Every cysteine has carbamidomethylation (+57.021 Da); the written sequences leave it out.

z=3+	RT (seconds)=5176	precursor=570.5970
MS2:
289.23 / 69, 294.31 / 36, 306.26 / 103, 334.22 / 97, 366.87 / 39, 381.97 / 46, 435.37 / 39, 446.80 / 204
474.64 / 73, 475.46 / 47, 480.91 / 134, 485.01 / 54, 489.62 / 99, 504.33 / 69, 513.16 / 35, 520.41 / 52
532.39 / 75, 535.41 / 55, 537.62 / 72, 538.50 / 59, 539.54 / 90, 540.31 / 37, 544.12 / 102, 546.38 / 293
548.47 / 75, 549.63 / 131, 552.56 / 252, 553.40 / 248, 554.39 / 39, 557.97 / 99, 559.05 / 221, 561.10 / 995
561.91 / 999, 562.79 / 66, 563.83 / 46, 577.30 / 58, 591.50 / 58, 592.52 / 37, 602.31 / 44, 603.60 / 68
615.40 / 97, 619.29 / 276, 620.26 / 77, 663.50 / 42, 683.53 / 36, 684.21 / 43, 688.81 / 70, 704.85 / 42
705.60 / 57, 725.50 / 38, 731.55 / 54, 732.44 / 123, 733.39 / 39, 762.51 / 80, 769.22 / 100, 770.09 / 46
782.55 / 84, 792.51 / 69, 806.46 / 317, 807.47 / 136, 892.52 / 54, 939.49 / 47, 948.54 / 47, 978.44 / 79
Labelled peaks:
504.33 y4
619.29 y5 +D
732.44 y6 +I
948.54 y8 +SE
548.47 y9(2+) +F
615.40 b5
762.51 b6 +F
978.44 b8 +SE
489.62 b8(2+)
546.38 b9(2+) +I
725.50 b12(2+) +DDQ
782.55 b13(2+) +N
539.54 y9-H2O(2+)
480.91 b8-H2O(2+)
620.26 y5 iso1
733.39 y6 iso1
Proposed peptides:
#1 SHYNIFSEIDDQNK, 99%
Precursor mass error: -0.1 ppm
Precursor neutral mass: 1708.769 Da
Order not fixed by the main ion series: S1-I5, S7-E8, D11-Q12

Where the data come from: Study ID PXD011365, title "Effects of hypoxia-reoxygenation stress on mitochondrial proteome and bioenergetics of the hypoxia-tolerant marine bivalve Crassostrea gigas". Sample source (organism): Magallana gigas. Sample conditions: material: gill mitochondria; extract: phosphoprotein-enriched mitochondrial proteins. Cleaved with trypsin. Peptides were fragmented with CID. Fragment masses are of low resolution, good to about 0.5 m/z.